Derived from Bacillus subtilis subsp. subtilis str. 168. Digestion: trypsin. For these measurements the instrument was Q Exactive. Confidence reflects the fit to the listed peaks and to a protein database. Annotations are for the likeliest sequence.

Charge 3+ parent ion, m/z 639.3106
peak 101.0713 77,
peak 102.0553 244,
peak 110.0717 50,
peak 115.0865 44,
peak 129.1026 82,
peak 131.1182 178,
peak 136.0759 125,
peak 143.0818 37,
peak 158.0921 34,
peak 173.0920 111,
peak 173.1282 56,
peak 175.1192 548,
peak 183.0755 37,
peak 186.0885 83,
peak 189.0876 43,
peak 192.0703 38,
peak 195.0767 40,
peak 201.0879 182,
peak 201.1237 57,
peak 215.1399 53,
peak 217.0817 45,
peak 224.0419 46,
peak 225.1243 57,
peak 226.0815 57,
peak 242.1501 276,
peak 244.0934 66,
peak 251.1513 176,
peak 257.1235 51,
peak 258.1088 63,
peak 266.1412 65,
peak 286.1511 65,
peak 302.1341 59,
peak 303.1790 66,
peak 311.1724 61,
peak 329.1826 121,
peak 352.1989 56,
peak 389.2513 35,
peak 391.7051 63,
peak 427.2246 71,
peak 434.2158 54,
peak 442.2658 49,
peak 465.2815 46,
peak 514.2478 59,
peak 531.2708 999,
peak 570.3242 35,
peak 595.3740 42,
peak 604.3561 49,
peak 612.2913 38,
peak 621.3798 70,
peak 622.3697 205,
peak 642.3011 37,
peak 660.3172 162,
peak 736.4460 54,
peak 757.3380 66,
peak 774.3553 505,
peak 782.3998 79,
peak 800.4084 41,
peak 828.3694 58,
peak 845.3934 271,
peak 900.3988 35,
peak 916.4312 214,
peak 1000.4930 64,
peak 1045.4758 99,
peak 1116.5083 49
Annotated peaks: y4 531.2708 | y1 175.1192 | y6 774.3553 | b2 242.1501 | y7 845.3934 | imm. E 102.0553 | y8 916.4312 | int AE 201.0879 | y5 660.3172 | b3 329.1826 | int TA 173.0920 | y9 1045.4758 | int AN 186.0885 | b7-H2O 782.3998 | imm. Q 101.0713 | y6-NH3 757.3380 | y2 303.1790 | int NE 244.0934 | y4^2 266.1412 | y2-NH3 286.1511 | b9 1000.4930 | int QE 258.1088 | b3-H2O 311.1724 | int ETA 302.1341 | y4-NH3 514.2478 | y7-NH3 828.3694 | b2-NH3 225.1243 | int SL 201.1237 | int NE-H2O 226.0815 | int SL-CO 173.1282 | y3 434.2158 | int AAN 257.1235 | b4 442.2658 | y10 1116.5083 | int AA-CO 115.0865 | b7 800.4084 | y5-H2O 642.3011 | int AA 143.0818 | int AE-H2O 183.0755 | b5 570.3242 | y1-NH3 158.0921
Sequences that fit:
1. LQSLQETAEAANEPMQR (prob. 99%)
PTMs: none; Error: -0.3 ppm; Bond coverage: 14 of 16; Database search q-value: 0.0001; Source protein: Uncharacterized protein YkuJ (ykuJ, O34588); Taxon: Bacillus subtilis; Neutral mass: 1914.910 Da; Order not shown by the fragments: L1-Q2, E6-T7